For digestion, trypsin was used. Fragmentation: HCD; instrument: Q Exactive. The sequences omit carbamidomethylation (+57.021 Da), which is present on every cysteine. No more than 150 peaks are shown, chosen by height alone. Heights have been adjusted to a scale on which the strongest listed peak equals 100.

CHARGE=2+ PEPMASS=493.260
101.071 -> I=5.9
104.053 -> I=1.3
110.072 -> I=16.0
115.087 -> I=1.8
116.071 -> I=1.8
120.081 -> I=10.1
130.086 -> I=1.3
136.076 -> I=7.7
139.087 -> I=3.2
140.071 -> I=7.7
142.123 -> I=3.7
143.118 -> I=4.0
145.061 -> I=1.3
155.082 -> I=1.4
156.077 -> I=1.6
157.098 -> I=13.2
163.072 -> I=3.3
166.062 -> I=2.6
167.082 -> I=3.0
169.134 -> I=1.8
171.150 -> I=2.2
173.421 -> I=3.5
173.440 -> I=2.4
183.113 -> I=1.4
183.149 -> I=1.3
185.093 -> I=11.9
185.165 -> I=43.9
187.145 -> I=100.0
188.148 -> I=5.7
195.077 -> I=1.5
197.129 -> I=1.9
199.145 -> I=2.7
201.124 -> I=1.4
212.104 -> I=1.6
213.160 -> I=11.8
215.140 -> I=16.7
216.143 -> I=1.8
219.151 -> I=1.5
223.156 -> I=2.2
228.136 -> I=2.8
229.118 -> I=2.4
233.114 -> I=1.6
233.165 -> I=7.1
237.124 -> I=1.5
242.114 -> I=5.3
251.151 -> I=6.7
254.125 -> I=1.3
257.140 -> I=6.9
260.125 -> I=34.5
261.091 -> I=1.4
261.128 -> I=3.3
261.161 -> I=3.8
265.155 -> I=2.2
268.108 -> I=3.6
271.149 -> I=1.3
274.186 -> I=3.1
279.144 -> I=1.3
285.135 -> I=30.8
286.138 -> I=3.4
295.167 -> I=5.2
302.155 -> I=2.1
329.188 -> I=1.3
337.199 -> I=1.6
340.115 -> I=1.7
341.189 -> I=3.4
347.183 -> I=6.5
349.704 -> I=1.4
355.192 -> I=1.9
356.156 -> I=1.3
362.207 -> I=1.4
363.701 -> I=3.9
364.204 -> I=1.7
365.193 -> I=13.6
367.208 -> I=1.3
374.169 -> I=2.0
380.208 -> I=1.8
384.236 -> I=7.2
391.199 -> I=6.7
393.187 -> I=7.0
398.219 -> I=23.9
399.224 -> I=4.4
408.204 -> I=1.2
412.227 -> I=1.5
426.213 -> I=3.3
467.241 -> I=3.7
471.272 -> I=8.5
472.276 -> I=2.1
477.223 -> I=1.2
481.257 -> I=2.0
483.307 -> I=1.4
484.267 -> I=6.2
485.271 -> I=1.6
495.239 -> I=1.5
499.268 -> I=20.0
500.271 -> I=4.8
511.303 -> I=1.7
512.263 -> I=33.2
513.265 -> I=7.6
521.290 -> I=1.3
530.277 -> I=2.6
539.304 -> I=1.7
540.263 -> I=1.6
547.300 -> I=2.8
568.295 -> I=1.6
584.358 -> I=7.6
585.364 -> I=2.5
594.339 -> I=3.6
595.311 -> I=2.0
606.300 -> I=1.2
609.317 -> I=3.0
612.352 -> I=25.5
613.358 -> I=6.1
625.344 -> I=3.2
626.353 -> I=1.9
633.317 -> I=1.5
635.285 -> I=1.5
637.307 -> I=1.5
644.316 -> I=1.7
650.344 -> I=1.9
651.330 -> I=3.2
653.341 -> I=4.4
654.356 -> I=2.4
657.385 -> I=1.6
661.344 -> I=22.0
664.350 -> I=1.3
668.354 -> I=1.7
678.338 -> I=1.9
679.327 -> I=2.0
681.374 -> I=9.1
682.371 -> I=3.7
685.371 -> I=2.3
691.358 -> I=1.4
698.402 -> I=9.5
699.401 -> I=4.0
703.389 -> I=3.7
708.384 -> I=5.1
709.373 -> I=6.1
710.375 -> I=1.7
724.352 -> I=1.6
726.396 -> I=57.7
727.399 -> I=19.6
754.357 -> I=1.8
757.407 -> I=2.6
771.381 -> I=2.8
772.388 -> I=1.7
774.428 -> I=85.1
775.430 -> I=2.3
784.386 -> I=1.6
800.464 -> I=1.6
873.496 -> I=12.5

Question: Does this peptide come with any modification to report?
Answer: No, there is none to report.

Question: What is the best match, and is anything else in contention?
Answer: TIFHLNPSG
Estimated confidence: 98%

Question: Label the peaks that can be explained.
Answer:
163.072 y(2)
260.125 y(3)
374.169 y(4)
771.381 y(7)
215.140 b(2)
362.207 b(3)
499.268 b(4)
612.352 b(5)
726.396 b(6)
363.701 b(6)^2
412.227 b(7)^2
145.061 y(2)-18
242.114 y(3)-18
356.156 y(4)-18
606.300 y(6)-18
754.357 y(7)-17
197.129 b(2)-18
481.257 b(4)-18
594.339 b(5)-18
708.384 b(6)-18
709.373 b(6)-17
355.192 b(6)-17^2
187.145 a(2)
471.272 a(4)
584.358 a(5)
698.402 a(6)
365.193 int. HLN
398.219 int. IFH
511.303 int. IFHL
512.263 int. FHLN
110.072 immonium H
120.081 immonium F
188.148 a(2)+i
216.143 b(2)+i
261.128 y(3)+i
364.204 b(6)^2+i
399.224 int. IFH+i
472.276 a(4)+i
500.271 b(4)+i
513.265 int. FHLN+i
585.364 a(5)+i
613.358 b(5)+i
699.401 a(6)+i
710.375 b(6)-17+i
727.399 b(6)+i
772.388 y(7)+i

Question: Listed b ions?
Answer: b2, b3, b4, b5, b6 and b7.

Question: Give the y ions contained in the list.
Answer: y2, y3, y4 and y7.

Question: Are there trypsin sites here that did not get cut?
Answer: The peptide contains none.

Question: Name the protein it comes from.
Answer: S-adenosylmethionine synthase 3 (METK3, Q9SJL8), residues 228 to 236 (shared; other genes: 6).